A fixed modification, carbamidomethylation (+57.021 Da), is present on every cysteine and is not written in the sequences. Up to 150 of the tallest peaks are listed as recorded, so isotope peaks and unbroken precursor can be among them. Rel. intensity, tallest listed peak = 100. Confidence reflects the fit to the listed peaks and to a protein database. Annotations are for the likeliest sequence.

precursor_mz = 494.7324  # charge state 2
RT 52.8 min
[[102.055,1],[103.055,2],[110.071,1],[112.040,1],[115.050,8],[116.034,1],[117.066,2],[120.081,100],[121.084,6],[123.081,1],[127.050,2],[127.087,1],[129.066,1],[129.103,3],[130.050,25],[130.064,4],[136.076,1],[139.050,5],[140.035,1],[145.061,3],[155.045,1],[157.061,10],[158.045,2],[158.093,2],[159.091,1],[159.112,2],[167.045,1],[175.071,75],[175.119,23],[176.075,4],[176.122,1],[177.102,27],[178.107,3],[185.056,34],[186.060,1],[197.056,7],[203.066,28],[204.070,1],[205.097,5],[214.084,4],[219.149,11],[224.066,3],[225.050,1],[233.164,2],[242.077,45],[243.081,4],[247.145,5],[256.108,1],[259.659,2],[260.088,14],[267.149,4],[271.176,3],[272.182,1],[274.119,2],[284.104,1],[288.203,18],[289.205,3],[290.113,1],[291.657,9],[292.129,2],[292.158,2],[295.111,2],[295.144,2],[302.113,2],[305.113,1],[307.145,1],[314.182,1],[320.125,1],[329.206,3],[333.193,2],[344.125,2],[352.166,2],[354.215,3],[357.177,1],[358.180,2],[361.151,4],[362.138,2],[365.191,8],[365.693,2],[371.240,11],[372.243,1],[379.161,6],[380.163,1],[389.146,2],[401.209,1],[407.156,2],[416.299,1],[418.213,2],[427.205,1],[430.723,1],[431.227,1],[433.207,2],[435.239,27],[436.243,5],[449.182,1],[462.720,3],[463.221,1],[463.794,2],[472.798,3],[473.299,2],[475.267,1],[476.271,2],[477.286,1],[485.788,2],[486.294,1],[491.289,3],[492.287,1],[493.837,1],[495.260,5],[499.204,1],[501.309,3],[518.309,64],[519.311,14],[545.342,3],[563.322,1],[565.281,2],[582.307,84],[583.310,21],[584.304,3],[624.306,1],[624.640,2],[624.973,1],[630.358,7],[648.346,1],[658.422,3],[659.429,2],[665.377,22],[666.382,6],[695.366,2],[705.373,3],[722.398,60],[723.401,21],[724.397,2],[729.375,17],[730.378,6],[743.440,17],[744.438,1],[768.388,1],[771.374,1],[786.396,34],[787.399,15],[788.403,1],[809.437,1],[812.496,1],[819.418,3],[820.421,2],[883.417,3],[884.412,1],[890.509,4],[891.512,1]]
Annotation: 175.119 is y1 +R, 288.203 is y2 +L, 435.239 is y3 +M(ox), 582.307 is y4 +F, 291.657 is y4(2+), 729.375 is y5 +F, 365.191 is y5(2+), 786.396 is y6 +G, 203.066 is b2 +DS, 260.088 is b3 +G, 407.156 is b4 +F, 158.093 is y1-NH3, 271.176 is y2-NH3, 371.240 is y3-CH4SO, 418.213 is y3-NH3, 518.309 is y4-CH4SO, 565.281 is y4-NH3, 259.659 is y4-CH4SO(2+), 665.377 is y5-CH4SO, 333.193 is y5-CH4SO(2+), 722.398 is y6-CH4SO, 185.056 is b2-H2O, 242.077 is b3-H2O, 389.146 is b4-H2O, 175.071 is a2, 379.161 is a4, 117.066 is int. SG-CO, 127.050 is int. SG-H2O, 145.061 is int. SG, 177.102 is int. GF-CO, 205.097 is int. GF, 267.149 is int. FF-CO, 274.119 is int. SGF-H2O, 292.129 is int. SGF, 295.111 is int. FM(ox), 295.144 is int. FF, 352.166 is int. GFF, 499.204 is int. GFFM(ox), 120.081 is imm F, 121.084 is imm F isotope, 176.075 is a2 isotope, 176.122 is y1 isotope, 178.107 is int. GF-CO isotope, 186.060 is b2-H2O isotope, 204.070 is b2 isotope, 243.081 is b3-H2O isotope, 289.205 is y2 isotope, 292.158 is y4(2+) isotope, 365.693 is y5(2+) isotope, 372.243 is y3-CH4SO isotope, 380.163 is a4 isotope, 436.243 is y3 isotope, 519.311 is y4-CH4SO isotope, 583.310 is y4 isotope, 666.382 is y5-CH4SO isotope, 723.401 is y6-CH4SO isotope, 730.378 is y5 isotope, 787.399 is y6 isotope, 788.403 is y6 2nd isotope
Candidate: DSGFFM(ox)LR, 99%
Mods: oxidation on M6 | Calculated mass: 987.4484 Da | Precursor error: +1.9 ppm | Share of listed intensity explained: 79% | Neutral mass: 987.450 Da

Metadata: The sample originates from Homo sapiens. The sample: tag: HA. Protease used: trypsin. For these spectra the fragmentation method was HCD.